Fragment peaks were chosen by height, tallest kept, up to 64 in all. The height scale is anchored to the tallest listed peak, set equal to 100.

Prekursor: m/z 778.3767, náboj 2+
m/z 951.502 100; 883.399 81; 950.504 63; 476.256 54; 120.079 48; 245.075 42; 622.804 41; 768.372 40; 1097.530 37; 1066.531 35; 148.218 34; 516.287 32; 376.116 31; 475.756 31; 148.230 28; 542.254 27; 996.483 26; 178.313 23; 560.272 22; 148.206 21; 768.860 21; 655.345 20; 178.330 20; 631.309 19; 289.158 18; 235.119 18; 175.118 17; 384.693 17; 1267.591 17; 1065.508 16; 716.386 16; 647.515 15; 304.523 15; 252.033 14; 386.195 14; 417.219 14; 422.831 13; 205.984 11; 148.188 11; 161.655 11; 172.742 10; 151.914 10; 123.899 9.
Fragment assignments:
m/z 175.118: y1
m/z 289.158: y2
m/z 417.219: y3
m/z 516.287: y4
m/z 631.309: y5
m/z 768.372: y6
m/z 384.693: y6²⁺
m/z 883.399: y7
m/z 996.483: y8
m/z 1097.530: y9
m/z 622.804: y10²⁺
m/z 560.272: b5
m/z 1267.591: b11
m/z 542.254: b5-H2O
m/z 655.345: b6-H2O
m/z 120.079: immonium F
Candidate: [Gln->pyro-Glu]-QTVFTLDHDVQNR
Assignment confidence: 0.99
Formula: C67H102N20O23
Calculated monoisotopic mass: 1554.7427 Da
Matched intensity: 41%
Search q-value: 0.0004
Neutral mass: 1554.739 Da
Order not shown by the fragments: Q1-V3

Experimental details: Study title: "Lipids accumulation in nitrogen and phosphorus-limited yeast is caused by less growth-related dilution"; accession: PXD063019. Species in the dataset: Yarrowia lipolytica and Rhodotorula toruloides. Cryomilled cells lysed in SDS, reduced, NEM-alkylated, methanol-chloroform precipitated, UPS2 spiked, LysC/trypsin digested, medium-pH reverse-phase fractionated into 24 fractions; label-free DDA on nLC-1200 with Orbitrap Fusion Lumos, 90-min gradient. The sample: strain: IFO0880; material: cells; method: label-free data-dependent acquisition, Orbitrap Fusion Lumos. The peptides result from digestion with trypsin. Fragmentation by HCD.